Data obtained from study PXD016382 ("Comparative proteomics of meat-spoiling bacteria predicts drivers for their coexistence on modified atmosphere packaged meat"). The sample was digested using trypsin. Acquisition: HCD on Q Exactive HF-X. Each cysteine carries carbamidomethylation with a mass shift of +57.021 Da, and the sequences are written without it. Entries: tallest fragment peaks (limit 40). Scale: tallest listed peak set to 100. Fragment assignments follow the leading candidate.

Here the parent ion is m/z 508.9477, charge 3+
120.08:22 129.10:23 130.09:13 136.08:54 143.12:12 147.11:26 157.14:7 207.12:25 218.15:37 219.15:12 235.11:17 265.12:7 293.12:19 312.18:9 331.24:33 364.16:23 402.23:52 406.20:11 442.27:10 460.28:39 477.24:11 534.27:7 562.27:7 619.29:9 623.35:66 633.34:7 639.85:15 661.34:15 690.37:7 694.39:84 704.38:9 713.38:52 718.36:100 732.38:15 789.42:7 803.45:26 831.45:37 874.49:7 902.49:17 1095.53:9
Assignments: 147.11 (y1+), 218.15 (y2+), 331.24 (y3+), 460.28 (y4+), 623.35 (y5+), 312.18 (y5++), 694.39 (y6+), 639.85 (y11++), 713.38 (y12++), 661.34 (b5+), 718.36 (b6+), 831.45 (b7+), 902.49 (b8+), 129.10 (y1-H2O+), 130.09 (y1-NH3+), 442.27 (y4-H2O+), 704.38 (y12-H2O++), 219.15 (a2+), 633.34 (a5+), 690.37 (a6+), 803.45 (a7+), 874.49 (a8+), 207.12 (int. AY-CO), 235.11 (int. AY), 265.12 (int. YE-CO), 293.12 (int. YE), 364.16 (int. AYE), 406.20 (int. YEL), 477.24 (int. LAYE), 562.27 (int. FREE), 120.08 (imm. F), 136.08 (imm. Y)
Candidate: VFREEGLAYELAK
Assignment confidence: 0.99
Calculated mass: 1523.7984 Da
Mass error: +15.0 ppm
Intensity explained: 88%
Bonds covered: 10 of 12
Protein's organism: Brochothrix thermosphacta
Precursor neutral mass: 1523.821 Da
Order not fixed by the main ion series: R3-E5